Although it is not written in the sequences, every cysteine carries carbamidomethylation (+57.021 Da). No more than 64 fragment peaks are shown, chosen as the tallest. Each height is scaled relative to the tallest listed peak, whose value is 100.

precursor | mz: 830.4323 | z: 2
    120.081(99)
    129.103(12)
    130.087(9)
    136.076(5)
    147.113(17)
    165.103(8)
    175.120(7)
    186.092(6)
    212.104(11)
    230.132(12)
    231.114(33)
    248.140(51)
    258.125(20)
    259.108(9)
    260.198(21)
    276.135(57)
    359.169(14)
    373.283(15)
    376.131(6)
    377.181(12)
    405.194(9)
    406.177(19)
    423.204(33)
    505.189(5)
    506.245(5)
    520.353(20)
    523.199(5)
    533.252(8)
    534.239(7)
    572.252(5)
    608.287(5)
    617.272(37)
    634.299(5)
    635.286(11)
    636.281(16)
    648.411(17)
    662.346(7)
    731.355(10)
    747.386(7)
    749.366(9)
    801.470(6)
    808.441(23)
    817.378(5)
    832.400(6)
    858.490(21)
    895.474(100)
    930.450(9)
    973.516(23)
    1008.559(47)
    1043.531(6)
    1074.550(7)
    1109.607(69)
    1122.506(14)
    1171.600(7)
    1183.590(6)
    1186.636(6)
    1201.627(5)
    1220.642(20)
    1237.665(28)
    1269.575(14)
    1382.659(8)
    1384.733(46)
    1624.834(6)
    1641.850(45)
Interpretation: QFFQTISCGAFLLK, 99%
Modified residues: only the fixed ones; Intensity explained: 70%; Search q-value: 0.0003; Order taken from the database: Q1-F2, G9-A10
Ion assignments: 147.11 (y1), 260.20 (y2), 373.28 (y3), 520.35 (y4), 648.41 (y6), 808.44 (y7), 895.47 (y8), 1008.56 (y9), 1109.61 (y10), 1237.67 (y11), 1384.73 (y12), 276.14 (b2), 423.20 (b3), 129.10 (y1-H2O), 130.09 (y1-NH3), 1220.64 (y11-NH3), 258.13 (b2-H2O), 259.11 (b2-NH3), 405.19 (b3-H2O), 406.18 (b3-NH3), 533.25 (b4-H2O), 534.24 (b4-NH3), 634.30 (b5-H2O), 635.29 (b5-NH3), 747.39 (b6-H2O), 1122.51 (b10-H2O), 1269.58 (b11-H2O), 1382.66 (b12-H2O), 248.14 (a2), 376.13 (internal-SCGA), 377.18 (internal-FQT), 120.08 (imm F)

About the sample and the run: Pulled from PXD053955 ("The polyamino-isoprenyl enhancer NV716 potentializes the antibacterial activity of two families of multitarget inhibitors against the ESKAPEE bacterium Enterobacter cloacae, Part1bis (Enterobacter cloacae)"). In terms of species, the sample is from Enterobacter cloacae. Recorded for this sample: strain: ATCC 23355; material: cell lysate; extract: streptavidin enrichment of click-labelled proteins. Digestion protease: trypsin. Analysis was carried out on Q Exactive Plus. The peak lists were processed by MaxQuant, which moves fragments of known charge to their 1+ m/z.